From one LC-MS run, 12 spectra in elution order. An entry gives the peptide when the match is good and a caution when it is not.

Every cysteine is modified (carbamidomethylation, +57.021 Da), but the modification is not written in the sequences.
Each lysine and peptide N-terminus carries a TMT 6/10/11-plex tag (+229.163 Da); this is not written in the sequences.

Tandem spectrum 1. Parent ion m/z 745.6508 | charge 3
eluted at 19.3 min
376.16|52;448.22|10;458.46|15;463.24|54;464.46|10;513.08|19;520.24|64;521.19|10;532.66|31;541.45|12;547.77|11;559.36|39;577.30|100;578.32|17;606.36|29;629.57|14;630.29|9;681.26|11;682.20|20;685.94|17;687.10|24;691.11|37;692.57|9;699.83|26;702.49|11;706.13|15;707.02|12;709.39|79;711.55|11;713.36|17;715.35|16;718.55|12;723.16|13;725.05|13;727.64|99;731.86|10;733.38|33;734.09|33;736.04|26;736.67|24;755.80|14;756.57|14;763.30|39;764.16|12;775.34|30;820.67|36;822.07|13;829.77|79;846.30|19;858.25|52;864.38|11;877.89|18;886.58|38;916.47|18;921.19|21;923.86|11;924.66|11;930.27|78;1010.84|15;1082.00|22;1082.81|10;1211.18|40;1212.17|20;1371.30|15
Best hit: DCSN(+0.98)GCSAECTGEGGSK (confidence 95%)
Modified residues: deamidation on N4
Formula: C79[13C]8H141N23[15N]2O37S3
Calculated monoisotopic mass: 2233.9291 Da
Precursor error: +0.6 ppm
Protein match: Branched-chain-amino-acid aminotransferase, cytosolic (BCAT1, P54687)
Peaks accounted for: 376.16 [y1], 463.24 [y2], 520.24 [y3], 577.30 [y4], 763.30 [y6], 864.38 [y7], 606.36 [b9^2+], 1371.30 [b10], 829.77 [b13^2+], 858.25 [b14^2+], 886.58 [b15^2+], 930.27 [b16^2+], 846.30 [y7-H2O], 532.66 [b8-H2O^2+], 820.67 [b13-H2O^2+], 877.89 [b15-H2O^2+], 921.19 [b16-H2O^2+], 736.67 [b11^2+ or y12^2+], 521.19 [y3 M+1], 578.32 [y4 M+1]

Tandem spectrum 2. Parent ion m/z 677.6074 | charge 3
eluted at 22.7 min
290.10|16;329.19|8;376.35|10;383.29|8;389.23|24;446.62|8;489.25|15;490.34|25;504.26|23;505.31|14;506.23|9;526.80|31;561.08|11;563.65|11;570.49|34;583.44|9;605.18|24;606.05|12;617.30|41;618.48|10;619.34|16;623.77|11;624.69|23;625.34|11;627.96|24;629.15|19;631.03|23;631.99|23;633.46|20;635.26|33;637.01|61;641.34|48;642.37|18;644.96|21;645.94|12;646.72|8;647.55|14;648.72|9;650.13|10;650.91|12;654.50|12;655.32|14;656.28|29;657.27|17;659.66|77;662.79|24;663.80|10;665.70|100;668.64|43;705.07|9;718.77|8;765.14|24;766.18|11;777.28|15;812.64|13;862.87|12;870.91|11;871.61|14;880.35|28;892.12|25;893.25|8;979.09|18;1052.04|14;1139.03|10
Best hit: VCQCDSN(+0.98)GDCTDVDR (confidence 95%)
Modified residues: deamidation on N7
Formula: C73[13C]4H124N23[15N]O34S3
Calculated monoisotopic mass: 2029.7978 Da
Precursor error: +1.2 ppm
Protein match: Cadherin-2 (CDH2, P19022)
Peaks accounted for: 290.10 [y2], 389.23 [y3], 504.26 [y4], 605.18 [y5], 383.29 [y6^2+], 880.35 [y7], 526.80 [y9^2+], 570.49 [y10^2+], 627.96 [y11^2+], 329.19 [b1], 489.25 [b2], 617.30 [b3], 777.28 [b4], 871.61 [b13^2+], 606.05 [y5 M+1], 618.48 [b3 M+1]

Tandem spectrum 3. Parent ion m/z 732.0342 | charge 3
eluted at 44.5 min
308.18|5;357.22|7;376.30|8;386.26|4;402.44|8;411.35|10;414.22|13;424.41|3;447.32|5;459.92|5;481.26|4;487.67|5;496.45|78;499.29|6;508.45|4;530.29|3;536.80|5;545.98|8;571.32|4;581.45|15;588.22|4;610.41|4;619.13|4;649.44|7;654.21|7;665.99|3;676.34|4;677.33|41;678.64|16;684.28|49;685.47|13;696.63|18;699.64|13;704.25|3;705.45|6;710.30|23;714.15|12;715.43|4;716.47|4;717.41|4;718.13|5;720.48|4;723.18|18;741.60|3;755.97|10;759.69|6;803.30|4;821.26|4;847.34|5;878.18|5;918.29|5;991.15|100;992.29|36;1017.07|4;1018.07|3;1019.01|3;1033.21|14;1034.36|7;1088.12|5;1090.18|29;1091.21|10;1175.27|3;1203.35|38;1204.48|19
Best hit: GVSGFP(+15.99)GADGIP(+15.99)GHP(+15.99)GQGGPR (confidence 70%)
Peaks accounted for: 684.28 [y7], 821.26 [y8], 411.35 [y8^2+], 878.18 [y9], 991.15 [y10], 496.45 [y10^2+], 581.45 [y12^2+], 677.33 [b5], 847.34 [b7], 918.29 [b8], 1033.21 [b9], 1090.18 [b10], 545.98 [b10^2+], 1203.35 [b11], 755.97 [b14^2+], 678.64 [b13-H2O^2+ or b13-NH3^2+], 685.47 [y7 M+1], 992.29 [y10 M+1], 1034.36 [b9 M+1], 1091.21 [b10 M+1], 1204.48 [b11 M+1]

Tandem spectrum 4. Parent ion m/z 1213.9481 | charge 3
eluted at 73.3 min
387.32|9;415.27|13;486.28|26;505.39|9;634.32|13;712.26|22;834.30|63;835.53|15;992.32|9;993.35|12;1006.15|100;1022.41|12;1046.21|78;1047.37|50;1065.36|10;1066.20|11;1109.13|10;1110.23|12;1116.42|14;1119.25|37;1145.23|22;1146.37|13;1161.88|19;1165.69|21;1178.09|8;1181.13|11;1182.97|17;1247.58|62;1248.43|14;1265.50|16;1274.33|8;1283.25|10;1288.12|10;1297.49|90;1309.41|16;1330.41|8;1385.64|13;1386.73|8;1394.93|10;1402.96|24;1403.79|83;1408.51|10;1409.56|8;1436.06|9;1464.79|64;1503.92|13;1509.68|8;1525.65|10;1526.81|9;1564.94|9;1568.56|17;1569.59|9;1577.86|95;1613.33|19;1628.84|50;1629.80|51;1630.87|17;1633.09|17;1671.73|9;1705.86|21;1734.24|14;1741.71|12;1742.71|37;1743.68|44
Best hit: GGAAPEGPNEAEVTSGKPEQEVPDAEEEK selected as M+1 (confidence 50%); or GGAAPEGPN(+0.98)EAEVTSGKPEQEVPDAEEEK (confidence 30%)
Peaks accounted for under the best match: 505.39 [y2], 634.32 [y3], 834.30 [y5], 1046.21 [y7], 1145.23 [y8], 1274.33 [y9], 1628.84 [y12], 993.35 [y13^2+], 1022.41 [y14^2+], 1065.36 [y15^2+], 1116.42 [y16^2+], 1165.69 [y17^2+], 1265.50 [y19^2+], 1330.41 [y20^2+], 1436.06 [y22^2+], 415.27 [b3], 486.28 [b4], 712.26 [b6], 1309.41 [b12], 1408.51 [b13], 1509.68 [b14], 1006.15 [b17^2+], 1119.25 [b19^2+], 1182.97 [b20^2+], 1247.58 [b21^2+], 1297.49 [b22^2+], 1402.96 [b24^2+], 1385.64 [y10-NH3], 1288.12 [b22-H2O^2+], 1047.37 [y7 M+1], 1146.37 [y8 M+1], 1386.73 [y10-NH3 M+1], 1409.56 [b13 M+1], 1629.80 [y12 M+1]

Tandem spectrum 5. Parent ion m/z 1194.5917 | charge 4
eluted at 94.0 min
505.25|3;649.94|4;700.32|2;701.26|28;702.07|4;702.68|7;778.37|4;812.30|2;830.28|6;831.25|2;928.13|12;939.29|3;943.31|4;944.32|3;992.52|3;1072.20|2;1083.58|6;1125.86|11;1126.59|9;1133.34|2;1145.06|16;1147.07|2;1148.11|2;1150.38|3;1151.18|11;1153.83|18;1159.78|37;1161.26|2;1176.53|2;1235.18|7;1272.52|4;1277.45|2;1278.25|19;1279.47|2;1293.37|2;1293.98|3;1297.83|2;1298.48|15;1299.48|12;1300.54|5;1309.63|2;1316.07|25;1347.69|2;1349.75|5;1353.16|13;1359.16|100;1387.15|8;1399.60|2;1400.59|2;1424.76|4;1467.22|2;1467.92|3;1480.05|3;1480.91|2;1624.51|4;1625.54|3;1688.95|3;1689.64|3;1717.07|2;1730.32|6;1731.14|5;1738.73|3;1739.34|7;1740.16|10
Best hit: EREVTKGPAESPDEGITTTEGEGECEQTPEELEPVEK selected as M+1 (confidence 85%)
Modified residues: only the fixed ones
Formula: C192[13C]12H328N47[15N]3O78S
Calculated monoisotopic mass: 4773.3271 Da
Protein match: Microtubule-associated protein 1B (MAP1B, P46821)
Peaks accounted for: 505.25 [y2], 701.26 [y4], 830.28 [y5], 943.31 [y6], 1298.48 [y9], 649.94 [y9^2+], 1399.60 [y10], 700.32 [y10^2+], 778.37 [b10^2+], 928.13 [b13^2+], 992.52 [b14^2+], 1125.86 [b27^3+], 1738.73 [b28^2+], 1278.25 [b31^3+], 1150.38 [y18-H2O^2+], 1151.18 [y18-NH3^2+], 1153.83 [b28-NH3^3+ or b28-H2O^3+], 1159.78 [y18^2+ or b28^3+], 702.07 [y4 M+1], 831.25 [y5 M+1], 944.32 [y6 M+1], 1299.48 [y9 M+1], 1400.59 [y10 M+1]

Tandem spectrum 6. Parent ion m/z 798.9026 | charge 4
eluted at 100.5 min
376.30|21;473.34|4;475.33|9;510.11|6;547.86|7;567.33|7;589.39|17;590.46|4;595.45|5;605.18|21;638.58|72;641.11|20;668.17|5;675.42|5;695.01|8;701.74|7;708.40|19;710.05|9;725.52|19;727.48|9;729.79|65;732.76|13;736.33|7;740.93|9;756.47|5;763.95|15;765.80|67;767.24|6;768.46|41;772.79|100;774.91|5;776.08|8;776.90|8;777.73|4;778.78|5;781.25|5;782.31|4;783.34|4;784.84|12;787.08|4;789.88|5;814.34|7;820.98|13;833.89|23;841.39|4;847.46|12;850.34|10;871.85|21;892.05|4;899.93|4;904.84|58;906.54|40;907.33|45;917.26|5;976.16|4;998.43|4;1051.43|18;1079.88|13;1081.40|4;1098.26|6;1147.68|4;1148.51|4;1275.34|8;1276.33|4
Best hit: M(+15.99)ALFYVARYPGPDAAAAAGPEGAEAGAHGR selected as M+3 (confidence 25%)
Peaks accounted for: 768.46 [y8], 1051.43 [y11], 732.76 [y17^2+], 789.88 [y18^2+], 740.93 [y24^3+], 708.40 [b4], 729.79 [b10^2+], 906.54 [y21-H2O^2+]

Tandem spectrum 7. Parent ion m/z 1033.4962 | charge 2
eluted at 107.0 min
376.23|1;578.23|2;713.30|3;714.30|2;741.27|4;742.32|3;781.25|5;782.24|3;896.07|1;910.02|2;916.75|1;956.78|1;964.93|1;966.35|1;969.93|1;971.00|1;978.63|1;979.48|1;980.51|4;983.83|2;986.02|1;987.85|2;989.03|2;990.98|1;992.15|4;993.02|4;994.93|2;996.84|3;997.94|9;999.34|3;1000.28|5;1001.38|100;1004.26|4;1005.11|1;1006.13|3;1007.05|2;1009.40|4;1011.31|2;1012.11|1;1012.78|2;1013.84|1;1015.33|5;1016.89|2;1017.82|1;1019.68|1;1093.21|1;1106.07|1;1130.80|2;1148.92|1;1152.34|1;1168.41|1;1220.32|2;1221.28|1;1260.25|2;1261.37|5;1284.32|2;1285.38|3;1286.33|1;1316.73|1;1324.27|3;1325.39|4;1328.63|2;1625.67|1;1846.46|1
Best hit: no confident match

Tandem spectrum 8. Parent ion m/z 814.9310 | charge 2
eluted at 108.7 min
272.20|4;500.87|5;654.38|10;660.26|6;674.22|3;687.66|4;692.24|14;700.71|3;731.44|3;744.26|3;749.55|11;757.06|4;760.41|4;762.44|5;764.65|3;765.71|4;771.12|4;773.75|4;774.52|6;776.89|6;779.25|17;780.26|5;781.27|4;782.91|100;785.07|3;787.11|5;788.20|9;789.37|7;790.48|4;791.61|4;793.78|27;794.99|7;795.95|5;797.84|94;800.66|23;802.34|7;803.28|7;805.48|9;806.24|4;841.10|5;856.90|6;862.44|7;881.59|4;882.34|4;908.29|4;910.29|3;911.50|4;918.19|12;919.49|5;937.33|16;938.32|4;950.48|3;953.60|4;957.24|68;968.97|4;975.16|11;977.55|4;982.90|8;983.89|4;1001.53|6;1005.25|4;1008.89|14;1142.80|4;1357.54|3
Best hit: no confident match

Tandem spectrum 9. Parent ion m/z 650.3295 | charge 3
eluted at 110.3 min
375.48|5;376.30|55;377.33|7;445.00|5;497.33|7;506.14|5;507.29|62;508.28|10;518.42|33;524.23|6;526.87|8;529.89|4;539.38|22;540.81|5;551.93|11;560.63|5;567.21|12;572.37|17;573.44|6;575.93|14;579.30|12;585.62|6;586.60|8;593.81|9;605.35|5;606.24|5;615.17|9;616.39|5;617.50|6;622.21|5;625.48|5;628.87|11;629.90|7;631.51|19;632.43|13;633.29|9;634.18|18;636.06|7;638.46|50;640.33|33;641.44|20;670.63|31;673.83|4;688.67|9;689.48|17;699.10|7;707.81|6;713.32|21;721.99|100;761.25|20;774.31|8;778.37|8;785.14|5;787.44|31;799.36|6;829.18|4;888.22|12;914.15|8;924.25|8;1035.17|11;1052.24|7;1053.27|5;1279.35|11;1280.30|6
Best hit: LTN(+0.98)SQNFDEYMK (confidence 65%); or LTNSQ(+0.98)NFDEYMK (confidence 20%); or LTNSQN(+0.98)FDEYMK (confidence 15%)
Protein match: Fatty acid-binding protein, brain (FABP7, O15540)
Peaks accounted for under the best match: 376.30 [y1], 507.29 [y2], 799.36 [y4], 914.15 [y5], 774.31 [b5], 888.22 [b6], 1035.17 [b7], 518.42 [b7^2+], 575.93 [b8^2+], 1279.35 [b9], 640.33 [b9^2+], 721.99 [b10^2+], 787.44 [b11^2+], 579.30 [y7-H2O^2+], 778.37 [b11-H2O^2+], 377.33 [y1 M+1], 508.28 [y2 M+1], 1280.30 [b9 M+1]

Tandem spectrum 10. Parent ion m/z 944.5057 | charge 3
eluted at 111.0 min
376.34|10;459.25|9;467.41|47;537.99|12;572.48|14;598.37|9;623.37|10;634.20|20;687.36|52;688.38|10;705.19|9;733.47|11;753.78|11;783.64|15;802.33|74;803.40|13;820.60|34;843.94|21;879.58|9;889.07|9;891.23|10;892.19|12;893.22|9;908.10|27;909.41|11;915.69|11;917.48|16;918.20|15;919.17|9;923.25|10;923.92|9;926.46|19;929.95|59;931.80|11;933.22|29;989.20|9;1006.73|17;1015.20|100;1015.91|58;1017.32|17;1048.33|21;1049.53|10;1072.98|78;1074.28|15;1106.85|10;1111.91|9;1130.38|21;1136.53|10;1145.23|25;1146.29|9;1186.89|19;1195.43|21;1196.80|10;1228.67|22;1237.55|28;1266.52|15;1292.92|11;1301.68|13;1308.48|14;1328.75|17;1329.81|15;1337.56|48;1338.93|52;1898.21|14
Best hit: QTIDN(+0.98)SQGAYQEAFDISKK (confidence 95%)
Modified residues: deamidation on N5
Formula: C116[13C]12H202N27[15N]3O41
Calculated monoisotopic mass: 2830.4957 Da
Precursor error: -0.2 ppm
Protein match: 14-3-3 protein theta (YWHAQ, P27348)
Peaks accounted for: 733.47 [y2], 820.60 [y3], 933.22 [y4], 467.41 [y4^2+], 1048.33 [y5], 1195.43 [y6], 598.37 [y6^2+], 1266.52 [y7], 843.94 [y10^2+], 879.58 [y11^2+], 908.10 [y12^2+], 1015.20 [y14^2+], 1072.98 [y15^2+], 1130.38 [y16^2+], 1186.89 [y17^2+], 1237.55 [y18^2+], 459.25 [b2], 687.36 [b4], 802.33 [b5], 889.07 [b6], 1017.32 [b7], 1074.28 [b8], 1145.23 [b9], 1308.48 [b10], 783.64 [b12^2+], 892.19 [b14^2+], 989.20 [a7], 1228.67 [b18^2+ or y18-H2O^2+], 688.38 [b4 M+1], 803.40 [b5 M+1], 1049.53 [y5 M+1], 1146.29 [b9 M+1]

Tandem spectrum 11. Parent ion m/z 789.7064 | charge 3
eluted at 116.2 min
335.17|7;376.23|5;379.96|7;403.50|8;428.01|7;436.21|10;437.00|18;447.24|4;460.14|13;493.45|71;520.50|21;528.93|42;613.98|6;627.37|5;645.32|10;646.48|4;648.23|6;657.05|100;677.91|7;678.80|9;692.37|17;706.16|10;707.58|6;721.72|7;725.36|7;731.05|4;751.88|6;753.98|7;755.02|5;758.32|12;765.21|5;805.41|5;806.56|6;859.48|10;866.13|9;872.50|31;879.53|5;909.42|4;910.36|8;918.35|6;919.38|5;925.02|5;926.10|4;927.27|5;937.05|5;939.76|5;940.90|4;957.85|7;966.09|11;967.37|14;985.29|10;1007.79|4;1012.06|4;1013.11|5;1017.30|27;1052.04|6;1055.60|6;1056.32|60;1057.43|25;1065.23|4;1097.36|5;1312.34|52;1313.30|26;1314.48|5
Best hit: unassigned

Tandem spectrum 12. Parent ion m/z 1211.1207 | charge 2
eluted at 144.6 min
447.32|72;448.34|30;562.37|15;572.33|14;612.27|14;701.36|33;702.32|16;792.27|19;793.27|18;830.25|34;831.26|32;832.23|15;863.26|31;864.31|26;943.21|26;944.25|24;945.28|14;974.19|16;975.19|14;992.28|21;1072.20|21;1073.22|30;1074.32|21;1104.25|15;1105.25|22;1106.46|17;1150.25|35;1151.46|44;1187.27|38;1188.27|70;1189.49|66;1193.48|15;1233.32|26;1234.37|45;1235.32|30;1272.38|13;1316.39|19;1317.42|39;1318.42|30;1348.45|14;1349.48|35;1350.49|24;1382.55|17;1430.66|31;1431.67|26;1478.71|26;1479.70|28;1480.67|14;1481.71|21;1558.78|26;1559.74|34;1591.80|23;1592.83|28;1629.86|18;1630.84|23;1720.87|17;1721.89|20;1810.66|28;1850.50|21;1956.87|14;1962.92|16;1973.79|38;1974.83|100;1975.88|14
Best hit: TQLEELEDELQ(+0.98)ATEDAK (confidence 85%)
Modified residues: deamidation on Q11
Formula: C97[13C]8H171N21[15N]2O41
Calculated monoisotopic mass: 2420.2212 Da
Precursor error: +2.3 ppm
Peaks accounted for: 447.32 [y2], 562.37 [y3], 792.27 [y5], 863.26 [y6], 992.28 [y7], 1105.25 [y8], 1234.37 [y9], 1349.48 [y10], 1478.71 [y11], 1591.80 [y12], 1720.87 [y13], 1962.92 [y15], 572.33 [b3], 701.36 [b4], 830.25 [b5], 943.21 [b6], 1072.20 [b7], 1187.27 [b8], 1316.39 [b9], 1558.78 [b11], 1629.86 [b12], 1974.83 [b15], 1956.87 [b15-H2O], 448.34 [y2 M+1], 702.32 [b4 M+1], 1235.32 [y9 M+1], 1350.49 [y10 M+1], 1479.70 [y11 M+1], 1592.83 [y12 M+1], 1721.89 [y13 M+1], 1975.88 [b15 M+1]

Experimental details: The material is from Homo sapiens. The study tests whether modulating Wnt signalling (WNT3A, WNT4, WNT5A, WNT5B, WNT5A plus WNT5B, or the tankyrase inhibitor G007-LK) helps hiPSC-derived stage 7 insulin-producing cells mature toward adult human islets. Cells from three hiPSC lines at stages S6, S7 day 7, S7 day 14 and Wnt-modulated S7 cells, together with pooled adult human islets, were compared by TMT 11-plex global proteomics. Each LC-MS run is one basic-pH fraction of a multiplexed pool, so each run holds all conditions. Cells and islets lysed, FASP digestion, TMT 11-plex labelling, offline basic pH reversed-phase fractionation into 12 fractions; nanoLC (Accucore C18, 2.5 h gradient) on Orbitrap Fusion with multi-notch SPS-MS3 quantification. Sample conditions: run type: fraction series; material: hiPSC-derived pancreatic endocrine cells and adult pancreatic islets (mixed in TMT pool); extract: basic pH reversed-phase peptide fraction. The protein sample was treated with trypsin for digestion. Spectra from Orbitrap Fusion, fragmentation method CID. Fragment m/z values are accurate only to about 0.5.